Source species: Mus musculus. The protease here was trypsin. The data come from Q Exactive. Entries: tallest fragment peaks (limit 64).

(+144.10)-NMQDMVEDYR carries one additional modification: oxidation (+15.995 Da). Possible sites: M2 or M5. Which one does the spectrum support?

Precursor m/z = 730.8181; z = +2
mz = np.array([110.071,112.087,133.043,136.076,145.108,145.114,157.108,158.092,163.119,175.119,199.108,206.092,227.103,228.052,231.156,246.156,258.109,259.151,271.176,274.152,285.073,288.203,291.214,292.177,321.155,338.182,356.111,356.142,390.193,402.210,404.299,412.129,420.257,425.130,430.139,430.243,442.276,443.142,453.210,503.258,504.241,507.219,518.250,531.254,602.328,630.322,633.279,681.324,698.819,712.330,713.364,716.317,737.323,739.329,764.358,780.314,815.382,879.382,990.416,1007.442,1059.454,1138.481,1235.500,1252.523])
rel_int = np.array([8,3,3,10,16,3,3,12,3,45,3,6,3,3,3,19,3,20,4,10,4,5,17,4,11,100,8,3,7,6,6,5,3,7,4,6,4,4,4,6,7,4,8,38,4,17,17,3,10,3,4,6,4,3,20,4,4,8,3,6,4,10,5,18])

For b2 at 390.193, b3 at 518.250 and b4 at 633.279, M5 gives a match and placement on M2 gives none. (+144.10)-NMQDM(+15.99)VEDYR, with M5 as the site.

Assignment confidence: firm
Labelled peaks: 175.119 y1 | 338.182 y2 | 453.210 y3 | 681.324 y5 | 259.151 b1 | 390.193 b2 | 518.250 b3 | 633.279 b4 | 780.314 b5 | 879.382 b6 | 157.108 y1-H2O | 158.092 y1-NH3 | 321.155 y2-NH3 | 764.358 y6-CH4SO | 1007.442 y8-CH4SO | 1138.481 y9-CH4SO | 716.317 b5-CH4SO | 815.382 b6-CH4SO | 990.416 b7-H2O | 1059.454 b8-CH4SO | 231.156 a1 | 698.819 prec-CH4SO²⁺ | 112.087 immonium R-NH3 | 136.076 immonium Y | 145.108 tag ion